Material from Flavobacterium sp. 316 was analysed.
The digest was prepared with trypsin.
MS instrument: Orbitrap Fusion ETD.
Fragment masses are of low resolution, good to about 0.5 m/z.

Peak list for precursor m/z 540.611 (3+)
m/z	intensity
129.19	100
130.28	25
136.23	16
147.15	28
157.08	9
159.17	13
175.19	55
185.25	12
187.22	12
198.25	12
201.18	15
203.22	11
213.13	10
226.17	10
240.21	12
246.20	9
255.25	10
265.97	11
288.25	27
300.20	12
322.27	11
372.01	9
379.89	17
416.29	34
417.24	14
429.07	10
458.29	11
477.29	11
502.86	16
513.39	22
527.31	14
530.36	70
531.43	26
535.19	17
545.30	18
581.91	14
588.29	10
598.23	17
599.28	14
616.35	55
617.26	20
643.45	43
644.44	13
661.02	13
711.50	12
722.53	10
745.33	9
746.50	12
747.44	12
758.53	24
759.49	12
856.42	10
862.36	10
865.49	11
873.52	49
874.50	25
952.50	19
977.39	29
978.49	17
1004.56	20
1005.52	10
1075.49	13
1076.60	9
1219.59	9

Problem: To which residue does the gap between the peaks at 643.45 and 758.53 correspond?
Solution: The separation is 115.08, consistent with aspartate (D) at residue mass 115.03.

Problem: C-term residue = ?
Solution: Arginine, R.

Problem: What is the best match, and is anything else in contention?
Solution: KGNTGAAM[Oxidation]DDLNKLR, confident, 99%

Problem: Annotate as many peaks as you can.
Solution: y1 at 175.19; y2 at 288.25; y3 at 416.29; y4 at 530.36; y5 at 643.45; y5²⁺ at 322.27; y6 at 758.53; y6²⁺ at 379.89; y7 at 873.52; y10²⁺ at 581.91; y11 at 1219.59; y12²⁺ at 661.02; y14²⁺ at 746.50; b3 at 300.20; b4²⁺ at 201.18; b5 at 458.29; b8 at 747.44; b9 at 862.36; b10 at 977.39; y4-NH3 at 513.39; y4 isotope at 531.43; y5 isotope at 644.44; y6 isotope at 759.49; y7 isotope at 874.50; b10 isotope at 978.49

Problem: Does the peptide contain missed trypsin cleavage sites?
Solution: missed=2; after K1 and K13.